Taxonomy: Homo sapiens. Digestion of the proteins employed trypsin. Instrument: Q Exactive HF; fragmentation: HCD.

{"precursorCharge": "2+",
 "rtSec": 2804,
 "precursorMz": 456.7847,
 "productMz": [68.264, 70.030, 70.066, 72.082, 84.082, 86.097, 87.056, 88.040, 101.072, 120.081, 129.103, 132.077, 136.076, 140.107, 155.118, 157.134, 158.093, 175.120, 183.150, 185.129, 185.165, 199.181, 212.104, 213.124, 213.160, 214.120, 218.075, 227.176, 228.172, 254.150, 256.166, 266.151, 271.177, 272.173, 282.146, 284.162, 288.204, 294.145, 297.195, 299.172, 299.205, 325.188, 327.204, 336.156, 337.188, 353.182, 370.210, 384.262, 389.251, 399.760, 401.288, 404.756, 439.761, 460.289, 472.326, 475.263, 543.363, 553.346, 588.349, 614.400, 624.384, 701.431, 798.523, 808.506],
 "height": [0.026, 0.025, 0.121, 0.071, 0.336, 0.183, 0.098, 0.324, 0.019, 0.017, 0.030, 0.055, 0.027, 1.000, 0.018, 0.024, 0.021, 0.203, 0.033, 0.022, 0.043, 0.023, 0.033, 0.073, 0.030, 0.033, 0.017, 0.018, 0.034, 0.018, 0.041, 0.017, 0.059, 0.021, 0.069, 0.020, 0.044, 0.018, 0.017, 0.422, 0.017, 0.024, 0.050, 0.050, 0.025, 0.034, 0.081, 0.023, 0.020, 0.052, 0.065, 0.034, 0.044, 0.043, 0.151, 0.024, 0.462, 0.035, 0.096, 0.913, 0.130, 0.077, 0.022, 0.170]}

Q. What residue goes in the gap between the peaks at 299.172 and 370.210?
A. The match is alanine (A): gap 71.038, residue mass 71.037.

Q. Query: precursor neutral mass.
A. Neutral mass: 911.555 Da; formula: (m/z − 1.00728) × 2.

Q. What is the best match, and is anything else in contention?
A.
  NK(prop)AAALLR (0.90)

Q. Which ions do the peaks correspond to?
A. y1+ (175.120); y2+ (288.204); y3+ (401.288); y4+ (472.326); y5+ (543.363); y6+ (614.400); y7+ (798.523); b2+ (299.172); b3+ (370.210); y1-NH3+ (158.093); y3-NH3+ (384.262); b2-NH3+ (282.146); b3-NH3+ (353.182); a1+ (87.056); a2+ (271.177); internal AL-CO (157.134); internal AL (185.129); internal LL-CO (199.181); internal AAA (214.120); internal LL (227.176); internal K(prop)A-CO (228.172); internal K(prop)A (256.166); internal K(prop)AA (327.204); imm L/I (86.097)

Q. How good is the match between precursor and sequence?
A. Computed m/z 456.7849, giving -0.4 ppm error.

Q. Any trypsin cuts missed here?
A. The peptide contains none.

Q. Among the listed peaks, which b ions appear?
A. b2 and b3.